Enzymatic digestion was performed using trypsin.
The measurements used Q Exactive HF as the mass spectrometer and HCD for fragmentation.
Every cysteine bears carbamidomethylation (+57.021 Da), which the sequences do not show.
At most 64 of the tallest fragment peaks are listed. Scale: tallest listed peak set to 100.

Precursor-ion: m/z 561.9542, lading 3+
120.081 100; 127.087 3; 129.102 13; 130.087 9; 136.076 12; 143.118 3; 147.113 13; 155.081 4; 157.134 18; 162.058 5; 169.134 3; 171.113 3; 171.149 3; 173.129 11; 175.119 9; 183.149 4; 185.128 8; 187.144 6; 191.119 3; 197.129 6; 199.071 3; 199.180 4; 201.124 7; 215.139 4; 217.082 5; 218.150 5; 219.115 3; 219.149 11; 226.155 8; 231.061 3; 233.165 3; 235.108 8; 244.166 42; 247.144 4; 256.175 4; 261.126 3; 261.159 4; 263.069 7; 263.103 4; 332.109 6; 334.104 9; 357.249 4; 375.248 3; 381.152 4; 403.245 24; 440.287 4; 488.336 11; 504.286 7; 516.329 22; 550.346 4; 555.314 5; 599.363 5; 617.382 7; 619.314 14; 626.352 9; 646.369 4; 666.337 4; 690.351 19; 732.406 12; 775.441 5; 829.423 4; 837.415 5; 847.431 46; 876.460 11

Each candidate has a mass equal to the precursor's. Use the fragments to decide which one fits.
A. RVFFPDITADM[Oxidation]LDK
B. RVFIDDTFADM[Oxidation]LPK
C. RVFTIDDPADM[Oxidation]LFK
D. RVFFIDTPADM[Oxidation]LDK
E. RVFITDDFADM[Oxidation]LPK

E (RVFITDDFADM[Oxidation]LPK).

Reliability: 0.99
Peak labels:
mz,ion
120.081,b2-NH3^2
847.431,b7
244.166,y2
403.245,b3
516.329,b4
690.351,y6
619.314,y5
147.113,y1
129.102,y1-H2O
732.406,b6
488.336,a4
219.149,int VF-CO
130.087,y1-NH3
626.352,y6-CH4SO
334.104,int ADM[Oxidation]
235.108,int DF-CO
226.155,y2-H2O
263.069,int DM[Oxidation]
504.286,y4
617.382,b5
187.144,int IT-CO
197.129,int IT-H2O
332.109,int TDD
555.314,y5-CH4SO
217.082,int TD
599.363,b5-H2O
837.415,y7
261.159,int FI
263.103,int DF
357.249,y3
215.139,int IT
256.175,b2
247.144,int VF
829.423,b7-H2O
440.287,y4-CH4SO
219.115,int FA
233.165,int FI-CO
375.248,a3
261.126,int M[Oxidation]L
191.119,int FA-CO
231.061,int DD
199.071,int TD-H2O